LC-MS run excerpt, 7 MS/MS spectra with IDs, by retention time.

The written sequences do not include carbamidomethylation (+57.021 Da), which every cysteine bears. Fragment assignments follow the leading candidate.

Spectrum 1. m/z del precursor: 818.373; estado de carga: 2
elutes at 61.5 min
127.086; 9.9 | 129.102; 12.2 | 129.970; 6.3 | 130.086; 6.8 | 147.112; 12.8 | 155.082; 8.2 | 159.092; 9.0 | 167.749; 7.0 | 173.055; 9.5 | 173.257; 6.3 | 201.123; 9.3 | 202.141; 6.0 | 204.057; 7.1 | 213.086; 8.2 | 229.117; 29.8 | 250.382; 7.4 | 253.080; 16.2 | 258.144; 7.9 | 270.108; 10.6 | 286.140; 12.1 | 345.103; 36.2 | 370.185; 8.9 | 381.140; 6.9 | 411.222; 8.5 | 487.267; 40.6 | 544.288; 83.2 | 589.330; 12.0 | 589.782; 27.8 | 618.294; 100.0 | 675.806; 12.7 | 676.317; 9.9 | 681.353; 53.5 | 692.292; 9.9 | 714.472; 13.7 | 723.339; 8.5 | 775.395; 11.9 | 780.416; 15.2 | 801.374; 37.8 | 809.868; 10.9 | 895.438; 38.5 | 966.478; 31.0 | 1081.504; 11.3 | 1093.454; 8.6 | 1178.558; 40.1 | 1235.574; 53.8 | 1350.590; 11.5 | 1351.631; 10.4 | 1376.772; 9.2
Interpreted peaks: 147.112 y1 +K; 487.267 y4 +PGW; 544.288 y5 +G; 681.353 y6 +H; 780.416 y7 +V; 895.438 y8 +D; 966.478 y9 +A; 1081.504 y10 +D; 1178.558 y11 +P; 589.782 y11^2+; 1235.574 y12 +G; 618.294 y12^2+; 1350.590 y13 +D; 675.806 y13^2+; 173.055 b2 +GD; 286.140 b3 +I; 129.102 y1-18; 130.086 y1-17; 723.339 y14-18^2+; 258.144 a3; 809.868 p-17^2+; 127.086 internal-GP-28; 155.082 internal-GP; 201.123 internal-DI-28; 213.086 internal-PD; 229.117 internal-DI; 270.108 internal-DGP; 159.092 immonium W
Putative IDs:
#1 GDIDGPDADVHGPGWK (99%)
Molecular formula: C71H102N20O25
Explained intensity: 74%
Protein match: Neuroblast differentiation-associated protein AHNAK-like (NEMVEDRAFT_v1g192832, A7SRT1)

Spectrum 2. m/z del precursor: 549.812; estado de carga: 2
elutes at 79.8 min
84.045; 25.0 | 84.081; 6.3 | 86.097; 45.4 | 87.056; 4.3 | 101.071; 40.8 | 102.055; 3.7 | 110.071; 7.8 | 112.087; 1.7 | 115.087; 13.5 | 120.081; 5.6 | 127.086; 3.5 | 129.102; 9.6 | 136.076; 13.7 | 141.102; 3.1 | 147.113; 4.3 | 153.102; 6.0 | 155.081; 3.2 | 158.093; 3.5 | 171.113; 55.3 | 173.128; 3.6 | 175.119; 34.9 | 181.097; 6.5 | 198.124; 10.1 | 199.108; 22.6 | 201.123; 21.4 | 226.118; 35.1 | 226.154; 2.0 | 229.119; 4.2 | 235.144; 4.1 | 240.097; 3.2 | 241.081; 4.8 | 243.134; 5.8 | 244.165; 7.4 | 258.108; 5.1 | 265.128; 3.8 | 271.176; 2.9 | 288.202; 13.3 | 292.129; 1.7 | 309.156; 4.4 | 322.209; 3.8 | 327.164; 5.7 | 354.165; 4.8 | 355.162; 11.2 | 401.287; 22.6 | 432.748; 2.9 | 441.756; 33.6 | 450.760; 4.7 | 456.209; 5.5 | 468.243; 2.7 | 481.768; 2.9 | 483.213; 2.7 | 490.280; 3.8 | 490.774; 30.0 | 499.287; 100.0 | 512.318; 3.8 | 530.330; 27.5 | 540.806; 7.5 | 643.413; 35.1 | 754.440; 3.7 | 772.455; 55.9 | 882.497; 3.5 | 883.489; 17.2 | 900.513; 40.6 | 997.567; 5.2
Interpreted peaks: 175.119 y1 +R; 288.202 y2 +L; 401.287 y3 +L; 530.330 y4 +E; 643.413 y5 +L; 322.209 y5^2+; 772.455 y6 +E; 900.513 y7 +Q; 450.760 y7^2+; 997.567 y8 +P; 499.287 y8^2+; 199.108 b2 +TP; 327.164 b3 +Q; 456.209 b4 +E; 158.093 y1-17; 271.176 y2-17; 512.318 y4-18; 754.440 y6-18; 882.497 y7-18; 883.489 y7-17; 441.756 y7-18^2+; 490.280 y8-18^2+; 490.774 y8-17^2+; 181.097 b2-18; 309.156 b3-18; 171.113 a2; 540.806 p-18^2+; 198.124 internal-PQ-28; 226.118 internal-PQ; 240.097 internal-QE-18; 243.134 internal-EL; 258.108 internal-QE; 355.162 internal-PQE; 468.243 internal-PQEL; 84.045 immonium E-18; 86.097 immonium L/I; 101.071 immonium Q; 102.055 immonium E; 112.087 immonium R-17
Putative IDs:
#1 TPQELELLR (99%)
Molecular formula: C48H83N13O16
Explained intensity: 83%
Protein match: Xaa-Pro dipeptidase (NEMVEDRAFT_v1g236342, A7RHF5)

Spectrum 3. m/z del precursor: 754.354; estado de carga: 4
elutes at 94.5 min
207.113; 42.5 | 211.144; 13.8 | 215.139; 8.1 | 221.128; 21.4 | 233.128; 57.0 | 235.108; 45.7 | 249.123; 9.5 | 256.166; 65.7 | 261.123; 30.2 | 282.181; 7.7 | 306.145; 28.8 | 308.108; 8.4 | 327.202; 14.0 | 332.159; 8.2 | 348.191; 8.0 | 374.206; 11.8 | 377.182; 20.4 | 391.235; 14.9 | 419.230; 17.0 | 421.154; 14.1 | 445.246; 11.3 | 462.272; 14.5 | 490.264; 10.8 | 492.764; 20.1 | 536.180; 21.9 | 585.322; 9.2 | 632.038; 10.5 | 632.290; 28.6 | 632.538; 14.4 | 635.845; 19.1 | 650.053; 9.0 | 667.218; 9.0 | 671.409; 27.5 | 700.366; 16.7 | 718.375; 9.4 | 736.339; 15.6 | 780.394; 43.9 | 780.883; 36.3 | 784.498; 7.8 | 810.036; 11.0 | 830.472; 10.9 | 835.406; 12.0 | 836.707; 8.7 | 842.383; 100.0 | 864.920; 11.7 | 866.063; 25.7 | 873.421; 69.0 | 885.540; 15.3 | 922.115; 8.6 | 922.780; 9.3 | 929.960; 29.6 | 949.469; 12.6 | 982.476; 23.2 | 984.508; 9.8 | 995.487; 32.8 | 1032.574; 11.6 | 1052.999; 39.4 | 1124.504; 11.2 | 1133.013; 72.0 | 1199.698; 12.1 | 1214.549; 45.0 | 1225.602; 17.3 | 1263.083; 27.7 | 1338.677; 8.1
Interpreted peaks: 492.764 y8^2+; 585.322 y10^2+ +GK; 635.845 y11^2+ +T; 700.366 y12^2+ +E; 873.421 y14^2+ +WC; 929.960 y15^2+ +L; 995.487 y16^2+ +M; 1052.999 y17^2+ +D; 1133.013 y18^2+ +C; 1214.549 y19^2+ +Y; 810.036 y19^3+; 1263.083 y20^2+ +P; 842.383 y20^3+; 866.063 y21^3+ +A; 256.166 b3 +ALA; 419.230 b4 +Y; 490.264 b5 +A; 1124.504 y18-17^2+; 391.235 a4; 462.272 a5; 207.113 internal-AY-28; 233.128 internal-PY-28; 235.108 internal-AY; 261.123 internal-PY; 306.145 internal-AYA; 332.159 internal-YAP; 348.191 internal-LAY; 421.154 internal-PYC; 536.180 internal-PYCD; 667.218 internal-PYCDM
Putative IDs:
#1 ALAYAPYCDMLWCETGKPNIEEARR (99%)
Molecular formula: C131H200N36O40S3
Explained intensity: 65%
Protein match: isocitrate lyase (NEMVEDRAFT_v1g179675, A7RM89)

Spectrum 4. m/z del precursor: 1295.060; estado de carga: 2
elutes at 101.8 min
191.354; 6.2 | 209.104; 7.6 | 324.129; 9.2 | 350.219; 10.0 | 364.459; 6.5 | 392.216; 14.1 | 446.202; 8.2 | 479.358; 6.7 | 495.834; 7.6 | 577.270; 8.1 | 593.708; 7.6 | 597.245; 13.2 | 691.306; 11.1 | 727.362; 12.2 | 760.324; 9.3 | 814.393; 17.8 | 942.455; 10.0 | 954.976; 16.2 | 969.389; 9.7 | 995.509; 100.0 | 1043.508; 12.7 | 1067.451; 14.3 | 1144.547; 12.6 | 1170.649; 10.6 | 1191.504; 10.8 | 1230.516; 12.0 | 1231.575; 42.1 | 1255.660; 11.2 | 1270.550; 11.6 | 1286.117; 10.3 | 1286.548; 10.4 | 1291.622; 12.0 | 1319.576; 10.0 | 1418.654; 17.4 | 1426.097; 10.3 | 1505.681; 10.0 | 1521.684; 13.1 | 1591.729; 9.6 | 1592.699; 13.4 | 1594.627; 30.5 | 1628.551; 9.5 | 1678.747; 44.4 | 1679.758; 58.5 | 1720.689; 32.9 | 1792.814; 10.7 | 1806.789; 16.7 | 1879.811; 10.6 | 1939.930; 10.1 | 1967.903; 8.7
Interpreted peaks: 995.509 y7; 1270.550 y9 +CD; 1521.684 y11 +NH; 1806.789 y14 +GEV; 209.104 b2 +AH; 324.129 b3 +D; 597.245 b5 +LC; 969.389 b8 +WGE; 1319.576 b11 +VNH; 1594.627 b13 +CD; 1286.548 p-17^2+
Putative IDs:
#1 AHDLCWGEVNHCDPFWNLYR (90%)
Molecular formula: C116H157N33O32S2
Explained intensity: 30%
Protein match: Phospholipase A2-like central domain-containing protein (NEMVEDRAFT_v1g148607, A7T773)

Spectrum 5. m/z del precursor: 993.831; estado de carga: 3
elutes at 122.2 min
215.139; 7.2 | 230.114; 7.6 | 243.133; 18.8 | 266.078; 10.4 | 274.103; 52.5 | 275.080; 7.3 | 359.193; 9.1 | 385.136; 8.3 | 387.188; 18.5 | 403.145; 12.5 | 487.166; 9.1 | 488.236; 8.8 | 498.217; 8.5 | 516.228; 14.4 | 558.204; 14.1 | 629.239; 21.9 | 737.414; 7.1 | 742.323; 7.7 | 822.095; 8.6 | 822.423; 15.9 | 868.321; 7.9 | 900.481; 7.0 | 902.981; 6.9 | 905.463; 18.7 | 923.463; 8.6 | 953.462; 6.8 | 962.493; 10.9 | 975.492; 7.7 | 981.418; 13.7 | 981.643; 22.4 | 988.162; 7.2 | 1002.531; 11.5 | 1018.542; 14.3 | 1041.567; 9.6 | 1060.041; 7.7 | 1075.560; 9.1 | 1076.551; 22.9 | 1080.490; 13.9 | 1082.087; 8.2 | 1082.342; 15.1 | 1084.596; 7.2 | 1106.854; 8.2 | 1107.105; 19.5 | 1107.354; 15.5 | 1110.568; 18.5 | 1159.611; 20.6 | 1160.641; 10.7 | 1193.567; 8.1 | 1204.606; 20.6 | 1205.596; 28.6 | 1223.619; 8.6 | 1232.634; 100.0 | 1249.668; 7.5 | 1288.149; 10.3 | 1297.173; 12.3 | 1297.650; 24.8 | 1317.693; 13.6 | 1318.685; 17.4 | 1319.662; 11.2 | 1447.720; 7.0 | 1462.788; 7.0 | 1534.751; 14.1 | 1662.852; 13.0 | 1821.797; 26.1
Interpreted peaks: 737.414 y6; 900.481 y7 +Y; 1084.596 y9 +AL; 1462.788 y13; 1662.852 y15 +AE; 902.981 y17^2+ +AA; 1002.531 y19^2+ +AQ; 1060.041 y20^2+ +D; 1110.568 y21^2+ +T; 1232.634 y23^2+ +PF; 274.103 b3 +SGE; 387.188 b4 +I; 516.228 b5 +E; 1223.619 y23-18^2+; 1288.149 y24-18^2+; 498.217 b5-18; 359.193 a4; 488.236 a5; 988.162 p-17^3+
Putative IDs:
#1 SGEIEPFTDAQAAAEGAHLALYSFDKLK (90%)
Molecular formula: C134H203N33O44
Explained intensity: 35%
Protein match: Cytosol aminopeptidase (NEMVEDRAFT_v1g247890, A7SX56)

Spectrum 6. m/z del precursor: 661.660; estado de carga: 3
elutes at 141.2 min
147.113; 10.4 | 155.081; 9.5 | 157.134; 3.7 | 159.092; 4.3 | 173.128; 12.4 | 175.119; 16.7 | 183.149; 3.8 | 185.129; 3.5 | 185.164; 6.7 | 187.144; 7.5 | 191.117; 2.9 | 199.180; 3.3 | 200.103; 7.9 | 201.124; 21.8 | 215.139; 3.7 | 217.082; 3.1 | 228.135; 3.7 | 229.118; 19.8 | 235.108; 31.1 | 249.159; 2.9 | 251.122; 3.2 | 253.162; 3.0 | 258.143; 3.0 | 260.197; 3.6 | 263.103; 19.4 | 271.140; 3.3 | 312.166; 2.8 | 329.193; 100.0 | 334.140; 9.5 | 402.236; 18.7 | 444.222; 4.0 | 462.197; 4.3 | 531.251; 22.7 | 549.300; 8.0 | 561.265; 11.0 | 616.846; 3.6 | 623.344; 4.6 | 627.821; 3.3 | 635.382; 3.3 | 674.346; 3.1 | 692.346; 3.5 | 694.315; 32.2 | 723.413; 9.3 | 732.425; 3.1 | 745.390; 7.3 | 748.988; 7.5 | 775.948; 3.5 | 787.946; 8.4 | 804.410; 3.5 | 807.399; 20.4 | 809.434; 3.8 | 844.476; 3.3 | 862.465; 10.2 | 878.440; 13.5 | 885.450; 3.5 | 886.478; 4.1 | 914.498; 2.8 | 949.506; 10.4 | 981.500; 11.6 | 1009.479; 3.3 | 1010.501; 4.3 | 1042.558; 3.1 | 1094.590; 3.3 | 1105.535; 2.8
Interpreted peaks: 175.119 y1 +R; 329.193 y3 +PG; 444.222 y4 +D; 531.251 y5 +S; 694.315 y6 +Y; 807.399 y7 +L; 878.440 y8 +A; 1009.479 y9 +M; 263.103 b2 +DF; 334.140 b3 +A; 462.197 b4 +Q; 561.265 b5 +V; 674.346 b6 +L; 745.390 b7 +A; 1105.535 b10 +TQM; 312.166 y3-17; 235.108 a2; 155.081 internal-PG; 157.134 internal-LA-28; 185.129 internal-LA; 200.103 internal-AQ; 228.135 internal-QV
Putative IDs:
#1 DFAQVLATQMALYSDPGR (99%)
Molecular formula: C87H135N23O28S
Explained intensity: 56%
Protein match: Vesicle-associated membrane protein 7 (NEMVEDRAFT_v1g183227, A7RXX6)

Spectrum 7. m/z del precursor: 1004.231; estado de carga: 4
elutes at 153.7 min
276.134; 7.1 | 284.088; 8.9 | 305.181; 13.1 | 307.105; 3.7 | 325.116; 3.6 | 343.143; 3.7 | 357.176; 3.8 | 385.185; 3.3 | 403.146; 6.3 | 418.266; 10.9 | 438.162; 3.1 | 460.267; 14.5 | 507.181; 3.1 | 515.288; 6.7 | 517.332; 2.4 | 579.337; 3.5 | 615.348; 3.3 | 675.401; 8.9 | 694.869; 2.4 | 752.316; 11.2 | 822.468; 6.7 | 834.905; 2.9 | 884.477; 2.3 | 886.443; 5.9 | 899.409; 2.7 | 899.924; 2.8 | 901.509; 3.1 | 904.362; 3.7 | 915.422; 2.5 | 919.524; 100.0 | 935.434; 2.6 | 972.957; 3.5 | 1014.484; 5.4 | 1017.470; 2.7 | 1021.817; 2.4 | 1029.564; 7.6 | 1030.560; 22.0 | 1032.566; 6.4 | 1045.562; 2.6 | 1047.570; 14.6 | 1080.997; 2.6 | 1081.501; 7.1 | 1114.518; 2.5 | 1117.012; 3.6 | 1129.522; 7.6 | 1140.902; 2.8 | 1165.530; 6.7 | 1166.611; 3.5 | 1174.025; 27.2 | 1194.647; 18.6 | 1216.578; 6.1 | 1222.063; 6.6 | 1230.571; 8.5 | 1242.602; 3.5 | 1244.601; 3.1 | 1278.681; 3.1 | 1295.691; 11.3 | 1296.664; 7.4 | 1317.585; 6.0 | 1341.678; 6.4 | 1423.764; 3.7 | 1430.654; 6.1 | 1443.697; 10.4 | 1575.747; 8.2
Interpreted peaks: 305.181 y3 +SAK; 418.266 y4 +I; 517.332 y5 +V; 675.401 y7 +GT; 822.468 y8 +F; 919.524 y9 +P; 460.267 y9^2+; 1047.570 y10 +Q; 1194.647 y11 +F; 1295.691 y12 +T; 1423.764 y13 +Q; 1443.697 b13; 834.905 b15^2+ +PQ; 899.409 b16^2+ +E; 972.957 b17^2+ +F; 1080.997 b19^2+ +TD; 1174.025 b21^2+ +AD; 1230.571 b22^2+ +L; 901.509 y9-18; 1029.564 y10-18; 1030.560 y10-17; 515.288 y10-18^2+; 1278.681 y12-17; 438.162 b5-18; 752.316 b8-18; 1014.484 b18-18^2+; 1165.530 b21-17^2+; 1222.063 b22-17^2+; 276.134 internal-FQ; 403.146 internal-TDAD; 615.348 internal-PFGTVI
Putative IDs:
#1 EGPDGSNLFIYHLPQEFTDADLMQTFQPFGTVISAK (90%)
Molecular formula: C183H269N43O57S
Explained intensity: 71%

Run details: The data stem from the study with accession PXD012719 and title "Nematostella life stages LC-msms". The sample material stems from Nematostella vectensis. Peptides were produced with trypsin as the protease. The measurements used Q Exactive as the mass spectrometer and HCD for fragmentation.